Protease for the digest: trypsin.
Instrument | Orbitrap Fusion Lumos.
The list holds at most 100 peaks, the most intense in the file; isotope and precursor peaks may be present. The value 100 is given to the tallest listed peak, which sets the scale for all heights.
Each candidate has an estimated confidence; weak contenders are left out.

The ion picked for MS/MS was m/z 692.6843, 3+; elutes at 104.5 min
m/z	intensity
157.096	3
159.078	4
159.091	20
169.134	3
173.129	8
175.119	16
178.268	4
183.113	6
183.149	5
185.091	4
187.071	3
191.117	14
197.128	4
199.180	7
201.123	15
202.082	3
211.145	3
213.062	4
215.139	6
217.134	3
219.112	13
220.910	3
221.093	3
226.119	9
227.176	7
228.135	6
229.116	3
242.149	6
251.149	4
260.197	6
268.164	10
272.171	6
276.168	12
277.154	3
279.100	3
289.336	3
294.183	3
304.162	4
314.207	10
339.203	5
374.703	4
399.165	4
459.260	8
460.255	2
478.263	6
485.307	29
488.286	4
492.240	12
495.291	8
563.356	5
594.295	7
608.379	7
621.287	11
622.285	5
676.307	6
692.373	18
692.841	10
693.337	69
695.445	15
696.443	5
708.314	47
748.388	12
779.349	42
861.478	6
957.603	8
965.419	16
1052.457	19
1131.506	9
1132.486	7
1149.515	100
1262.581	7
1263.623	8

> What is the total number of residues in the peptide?
Residues: 19.

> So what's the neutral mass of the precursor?
2075.031 Da = 3 × (m/z − 1.00728).

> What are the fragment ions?
157.096 int. PS-CO, 159.091 immonium W, 175.119 y1, 183.149 int. LP-CO, 185.091 int. PS, 191.117 a2, 199.180 int. LL-CO, 211.145 int. LP, 219.112 b2, 227.176 int. LL, 228.135 int. LN, 268.164 int. PGL, 276.168 y2, 492.240 y4, 495.291 int. PGLLN, 608.379 int. PGLLNL, 621.287 y5, 622.285 y5+i, 708.314 y6, 779.349 y7, 965.419 y8, 1052.457 y9, 1131.506 y10-H2O, 1132.486 y10-NH3, 1149.515 y10, 1262.581 y11

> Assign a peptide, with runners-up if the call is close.
AFTPGLLNLPSWASESETR
Estimated confidence: 99%

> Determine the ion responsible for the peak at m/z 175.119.
m/z 175.119 is assigned as y1, that is, the last residue (R), charge 1+.